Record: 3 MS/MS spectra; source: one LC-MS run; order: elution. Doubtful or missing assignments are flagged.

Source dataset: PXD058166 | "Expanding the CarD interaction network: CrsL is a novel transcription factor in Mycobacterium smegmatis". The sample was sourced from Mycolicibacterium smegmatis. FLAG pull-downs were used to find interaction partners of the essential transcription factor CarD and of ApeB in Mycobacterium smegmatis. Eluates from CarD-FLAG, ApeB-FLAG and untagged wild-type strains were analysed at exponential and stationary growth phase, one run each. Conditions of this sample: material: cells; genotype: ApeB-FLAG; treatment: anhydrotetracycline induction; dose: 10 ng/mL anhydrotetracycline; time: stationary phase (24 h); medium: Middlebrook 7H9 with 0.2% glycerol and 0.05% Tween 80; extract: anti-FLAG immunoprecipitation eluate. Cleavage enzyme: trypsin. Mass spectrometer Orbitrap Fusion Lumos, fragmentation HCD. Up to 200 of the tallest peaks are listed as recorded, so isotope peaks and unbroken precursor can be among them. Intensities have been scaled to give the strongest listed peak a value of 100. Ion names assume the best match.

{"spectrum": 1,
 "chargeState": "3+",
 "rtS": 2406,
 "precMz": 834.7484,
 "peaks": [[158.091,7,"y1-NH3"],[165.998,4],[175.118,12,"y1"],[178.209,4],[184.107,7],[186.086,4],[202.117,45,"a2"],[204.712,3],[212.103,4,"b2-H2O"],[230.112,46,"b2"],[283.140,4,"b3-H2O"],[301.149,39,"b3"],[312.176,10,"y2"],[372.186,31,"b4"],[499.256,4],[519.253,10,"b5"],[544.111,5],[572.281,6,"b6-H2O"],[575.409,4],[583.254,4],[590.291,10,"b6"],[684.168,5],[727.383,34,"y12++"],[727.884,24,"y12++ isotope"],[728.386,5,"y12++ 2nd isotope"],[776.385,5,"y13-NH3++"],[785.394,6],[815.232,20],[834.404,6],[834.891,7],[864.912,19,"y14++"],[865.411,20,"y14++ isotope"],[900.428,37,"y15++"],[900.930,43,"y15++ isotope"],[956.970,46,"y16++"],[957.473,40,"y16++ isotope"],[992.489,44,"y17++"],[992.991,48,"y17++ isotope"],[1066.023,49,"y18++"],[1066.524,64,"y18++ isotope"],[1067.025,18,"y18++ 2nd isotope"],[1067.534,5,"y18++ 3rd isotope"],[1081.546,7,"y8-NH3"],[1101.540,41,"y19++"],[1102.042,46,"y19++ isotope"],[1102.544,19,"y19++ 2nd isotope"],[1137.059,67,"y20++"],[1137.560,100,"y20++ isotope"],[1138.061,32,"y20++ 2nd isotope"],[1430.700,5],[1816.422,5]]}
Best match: (+57.02)-TAAAFALAC(+57.02)DQAGVPLQRYEHR (confidence 0.40)
Neutral mass: 2501.223 Da

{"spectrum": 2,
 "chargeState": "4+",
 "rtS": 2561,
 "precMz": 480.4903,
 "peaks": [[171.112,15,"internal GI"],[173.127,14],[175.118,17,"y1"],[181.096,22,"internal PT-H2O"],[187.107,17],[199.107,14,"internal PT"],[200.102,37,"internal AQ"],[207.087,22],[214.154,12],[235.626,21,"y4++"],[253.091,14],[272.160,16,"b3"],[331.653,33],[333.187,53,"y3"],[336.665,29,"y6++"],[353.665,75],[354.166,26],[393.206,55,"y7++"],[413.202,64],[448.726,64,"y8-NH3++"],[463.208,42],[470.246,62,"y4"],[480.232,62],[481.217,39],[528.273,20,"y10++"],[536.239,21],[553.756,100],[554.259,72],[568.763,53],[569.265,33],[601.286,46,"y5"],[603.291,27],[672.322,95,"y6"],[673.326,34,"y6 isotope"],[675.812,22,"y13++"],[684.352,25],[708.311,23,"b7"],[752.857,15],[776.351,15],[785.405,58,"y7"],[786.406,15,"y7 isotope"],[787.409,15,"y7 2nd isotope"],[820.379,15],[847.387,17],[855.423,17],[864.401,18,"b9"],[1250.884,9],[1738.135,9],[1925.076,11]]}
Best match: TGIPTVDVGAAQLAMHSAR + an aluminium ion in place of three protons (+23.958 Da) (site open) (confidence 0.90)
Source protein: Probable M18 family aminopeptidase 2 (apeB, I7FLC6)
Neutral mass: 1917.932 Da

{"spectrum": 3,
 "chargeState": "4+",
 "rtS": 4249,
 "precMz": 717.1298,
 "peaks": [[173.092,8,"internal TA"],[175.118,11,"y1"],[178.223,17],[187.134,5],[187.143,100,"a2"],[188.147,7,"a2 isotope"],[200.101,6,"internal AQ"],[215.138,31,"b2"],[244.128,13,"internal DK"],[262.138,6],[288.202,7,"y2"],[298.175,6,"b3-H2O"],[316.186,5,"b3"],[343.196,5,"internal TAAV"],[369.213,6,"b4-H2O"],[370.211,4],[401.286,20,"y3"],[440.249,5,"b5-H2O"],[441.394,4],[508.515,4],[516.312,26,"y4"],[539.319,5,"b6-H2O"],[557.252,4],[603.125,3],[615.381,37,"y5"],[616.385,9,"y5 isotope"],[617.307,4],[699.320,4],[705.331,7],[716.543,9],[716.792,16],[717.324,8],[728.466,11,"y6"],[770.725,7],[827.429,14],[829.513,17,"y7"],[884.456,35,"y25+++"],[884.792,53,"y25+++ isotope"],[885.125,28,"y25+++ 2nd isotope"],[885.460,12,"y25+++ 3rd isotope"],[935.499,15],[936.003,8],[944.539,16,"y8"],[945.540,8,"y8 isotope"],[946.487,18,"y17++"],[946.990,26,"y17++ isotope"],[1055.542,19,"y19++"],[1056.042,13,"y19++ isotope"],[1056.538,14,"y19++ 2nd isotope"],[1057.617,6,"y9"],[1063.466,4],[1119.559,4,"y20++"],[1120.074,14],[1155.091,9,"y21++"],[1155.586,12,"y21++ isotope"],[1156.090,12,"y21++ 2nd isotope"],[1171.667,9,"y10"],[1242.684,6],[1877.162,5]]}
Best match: TLTAAVAQFAPSEDKAANLDTIVDLLR plus a sodium ion in place of a proton (+21.982 Da), site not determined (confidence 0.90)
Source protein: Nitrilase/cyanide hydratase and apolipoprotein N-acyltransferase (MSMEG_3347, A0QXL6)
Neutral mass: 2864.490 Da